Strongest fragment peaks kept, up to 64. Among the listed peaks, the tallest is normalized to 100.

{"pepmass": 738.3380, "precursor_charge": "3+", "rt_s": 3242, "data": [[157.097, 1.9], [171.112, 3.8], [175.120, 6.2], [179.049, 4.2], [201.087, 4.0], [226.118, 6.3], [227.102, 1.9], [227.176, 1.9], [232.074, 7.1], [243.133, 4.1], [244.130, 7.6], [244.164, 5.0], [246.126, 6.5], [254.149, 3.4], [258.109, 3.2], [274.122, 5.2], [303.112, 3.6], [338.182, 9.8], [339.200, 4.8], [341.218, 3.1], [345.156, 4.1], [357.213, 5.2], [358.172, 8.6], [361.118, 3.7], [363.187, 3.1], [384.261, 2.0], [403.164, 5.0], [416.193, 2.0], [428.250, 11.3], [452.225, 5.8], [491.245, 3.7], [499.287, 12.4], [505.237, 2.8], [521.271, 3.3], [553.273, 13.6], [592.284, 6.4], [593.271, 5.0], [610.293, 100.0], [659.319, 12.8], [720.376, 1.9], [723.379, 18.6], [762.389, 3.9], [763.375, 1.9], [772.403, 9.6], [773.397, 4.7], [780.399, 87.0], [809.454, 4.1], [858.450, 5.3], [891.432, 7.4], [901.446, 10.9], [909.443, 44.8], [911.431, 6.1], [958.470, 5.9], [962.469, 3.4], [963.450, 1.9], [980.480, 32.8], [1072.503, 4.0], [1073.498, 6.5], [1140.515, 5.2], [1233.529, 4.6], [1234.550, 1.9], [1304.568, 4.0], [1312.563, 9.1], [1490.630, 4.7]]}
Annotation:
171.112,int GL
175.120,y(1)
201.087,int AE
226.118,b(2)-18
227.102,b(2)-17
232.074,int AC[Carbamidomethyl]
243.133,int LE
244.130,b(2)
246.126,int C[Carbamidomethyl]L-28
258.109,int AEG
274.122,int C[Carbamidomethyl]L
303.112,int AAC[Carbamidomethyl]
338.182,y(2)
339.200,b(3)-18
357.213,b(3)
361.118,int C[Carbamidomethyl]AE
384.261,int KLAA
403.164,int C[Carbamidomethyl]LE
428.250,b(4)
452.225,y(3)
499.287,b(5)
553.273,y(4)
592.284,y(5)-18
593.271,y(5)-17
610.293,y(5)
659.319,b(6)
723.379,y(6)
762.389,y(7)-18
763.375,y(7)-17
772.403,b(7)
780.399,y(7)
891.432,y(8)-18
901.446,b(8)
909.443,y(8)
958.470,b(9)
962.469,y(9)-18
963.450,y(9)-17
980.480,y(9)
1073.498,b(10)
1140.515,y(10)
1233.529,b(11)
1304.568,b(12)
1312.563,y(12)
1490.630,b(14)
Putative peptide: DKLAAC[Carbamidomethyl]LEGN[Deamidated]C[Carbamidomethyl]AEGLGTNYR - 0.99
PTMs: carbamidomethylation on C6, deamidation on N10 and carbamidomethylation on C11 | Error: +1.5 ppm | Intensity explained: 87% | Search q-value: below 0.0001 | Protein: Prothrombin (F2, P00734) | Organism: Homo sapiens

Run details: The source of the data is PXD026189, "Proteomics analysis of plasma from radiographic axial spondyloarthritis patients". Source organism: Homo sapiens. Sample conditions: material: depleted plasma; treatment: adalimumab; clinical group: axial spondyloarthritis, non-responder. Peptides were produced with trypsin as the protease. The instrument in this experiment was Q Exactive HF.